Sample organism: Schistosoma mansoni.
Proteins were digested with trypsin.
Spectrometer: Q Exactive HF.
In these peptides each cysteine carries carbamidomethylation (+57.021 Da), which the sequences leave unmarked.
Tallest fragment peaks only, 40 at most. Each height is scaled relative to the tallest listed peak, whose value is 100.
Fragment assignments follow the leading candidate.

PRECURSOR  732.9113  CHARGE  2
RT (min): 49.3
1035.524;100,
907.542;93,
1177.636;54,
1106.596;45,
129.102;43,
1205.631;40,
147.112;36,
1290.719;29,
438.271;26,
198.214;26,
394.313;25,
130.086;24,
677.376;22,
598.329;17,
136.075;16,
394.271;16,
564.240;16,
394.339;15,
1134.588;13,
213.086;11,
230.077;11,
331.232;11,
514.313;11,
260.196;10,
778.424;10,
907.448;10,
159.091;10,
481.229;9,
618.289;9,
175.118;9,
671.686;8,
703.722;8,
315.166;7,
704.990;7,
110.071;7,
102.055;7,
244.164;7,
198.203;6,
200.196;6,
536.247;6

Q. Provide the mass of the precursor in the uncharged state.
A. Subtract 1.00728 from the m/z and multiply the result by 2: 1463.808 Da.

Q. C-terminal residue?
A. The residue is lysine (K).

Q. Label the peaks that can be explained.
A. 147.112 y1+ +K | 260.196 y2+ +L | 331.232 y3+ +A | 514.313 b4+ | 677.376 b5+ +Y | 778.424 b6+ +T | 1035.524 b8+ +EQ | 1134.588 b9+ +V | 1205.631 b10+ +A | 129.102 y1-H2O+ | 130.086 y1-NH3+ | 1106.596 a9+ | 1177.636 a10+ | 102.055 imm. E | 136.075 imm. Y

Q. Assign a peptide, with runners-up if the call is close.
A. RFPIYTEQVALK
Chance of being right: 99%

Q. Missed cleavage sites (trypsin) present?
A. 1, C-terminal to R1.

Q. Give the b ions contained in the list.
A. b4, b5, b6, b8, b9 and b10.

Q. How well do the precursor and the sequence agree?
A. The calculated m/z is 732.9141, so the error is -3.8 ppm.